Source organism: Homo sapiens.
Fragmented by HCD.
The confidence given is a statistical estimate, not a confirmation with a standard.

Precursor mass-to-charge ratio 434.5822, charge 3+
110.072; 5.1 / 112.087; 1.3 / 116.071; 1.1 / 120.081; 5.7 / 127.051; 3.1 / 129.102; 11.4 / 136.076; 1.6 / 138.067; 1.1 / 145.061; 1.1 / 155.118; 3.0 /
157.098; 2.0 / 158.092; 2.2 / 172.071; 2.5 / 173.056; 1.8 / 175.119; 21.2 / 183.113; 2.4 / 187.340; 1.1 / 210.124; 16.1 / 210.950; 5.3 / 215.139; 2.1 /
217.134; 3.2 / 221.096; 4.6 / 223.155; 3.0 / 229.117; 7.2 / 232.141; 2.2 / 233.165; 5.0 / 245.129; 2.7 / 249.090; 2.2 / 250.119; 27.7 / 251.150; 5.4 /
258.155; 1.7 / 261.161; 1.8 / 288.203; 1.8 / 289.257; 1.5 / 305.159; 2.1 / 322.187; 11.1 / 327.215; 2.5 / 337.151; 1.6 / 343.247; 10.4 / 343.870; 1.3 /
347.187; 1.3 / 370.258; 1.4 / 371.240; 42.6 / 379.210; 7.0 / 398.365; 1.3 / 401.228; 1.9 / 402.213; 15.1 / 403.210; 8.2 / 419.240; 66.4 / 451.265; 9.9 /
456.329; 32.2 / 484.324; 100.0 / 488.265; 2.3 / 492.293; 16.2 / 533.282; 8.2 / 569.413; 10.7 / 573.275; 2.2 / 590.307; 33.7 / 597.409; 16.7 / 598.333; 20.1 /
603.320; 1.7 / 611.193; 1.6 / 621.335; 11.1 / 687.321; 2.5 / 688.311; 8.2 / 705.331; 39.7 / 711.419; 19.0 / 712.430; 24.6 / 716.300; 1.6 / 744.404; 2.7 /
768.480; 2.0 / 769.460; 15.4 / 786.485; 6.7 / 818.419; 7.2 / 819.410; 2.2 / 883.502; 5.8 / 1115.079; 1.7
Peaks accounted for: 112.087: imm(R-NH3), 120.081: imm(F), 145.061: internal-DG-CO, 158.092: y1-NH3, 172.071: internal-GN, 173.056: internal-DG, 175.119: y1, 210.124: y3++, 215.139: internal-TL, 217.134: internal-PF-CO, 229.117: internal-LD, 245.129: internal-PF, 258.155: b2, 305.159: y2-NH3, 322.187: y2, 343.247: a3, 371.240: b3, 401.228: y3-H2O, 402.213: y3-NH3, 419.240: y3, 456.329: a4, 484.324: b4, 533.282: y4, 569.413: a5, 573.275: y5-NH3, 590.307: y5, 597.409: b5, 687.321: y6-H2O, 688.311: y6-NH3, 705.331: y6, 712.430: b6, 769.460: b7, 818.419: y7, 883.502: b8
Possible peptides: {"RTLLLDGNPFR": "confident, 99%"}
Mods: none; Theoretical neutral mass: 1300.7252 Da; Precursor error: -0.3 ppm; Cleavages seen: 9 of 10; Protein match: Leucine-rich repeat-containing protein 40 (LRRC40, Q9H9A6); Location: 568-578; Observed mass: 1300.725 Da; Residues whose order the peaks leave open: R1-T2